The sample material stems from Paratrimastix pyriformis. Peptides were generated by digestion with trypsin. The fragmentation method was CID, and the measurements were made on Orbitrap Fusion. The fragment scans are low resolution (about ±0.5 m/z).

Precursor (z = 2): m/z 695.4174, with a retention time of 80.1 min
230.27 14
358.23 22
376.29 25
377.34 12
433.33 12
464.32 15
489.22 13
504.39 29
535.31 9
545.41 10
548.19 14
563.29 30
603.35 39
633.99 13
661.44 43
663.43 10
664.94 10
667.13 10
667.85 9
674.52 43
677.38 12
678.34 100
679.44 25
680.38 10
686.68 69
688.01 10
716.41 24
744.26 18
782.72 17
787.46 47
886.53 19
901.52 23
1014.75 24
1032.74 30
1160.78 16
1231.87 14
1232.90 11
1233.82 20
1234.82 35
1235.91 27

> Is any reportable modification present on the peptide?
Yes, list a TMT 6/10/11-plex tag on the N-terminus and a TMT 6/10/11-plex tag on K8.

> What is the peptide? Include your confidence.
[TMT6plex]-QMNLAVQK[TMT6plex] (prob. 0.99)

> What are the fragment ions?
358.23 = b1; 376.29 = y1; 489.22 = b2; 504.39 = y2; 603.35 = b3 or y3; 674.52 = y4; 686.68 = parent-H2O^2; 716.41 = b4; 787.46 = y5 or b5; 886.53 = b6; 901.52 = y6; 1032.74 = y7

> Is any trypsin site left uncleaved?
No missed sites.

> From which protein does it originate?
RRM domain-containing protein (PAPYR_166, A0ABQ8V1I8), residues 442 to 449.

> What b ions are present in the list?
b1, b2, b4 and b6.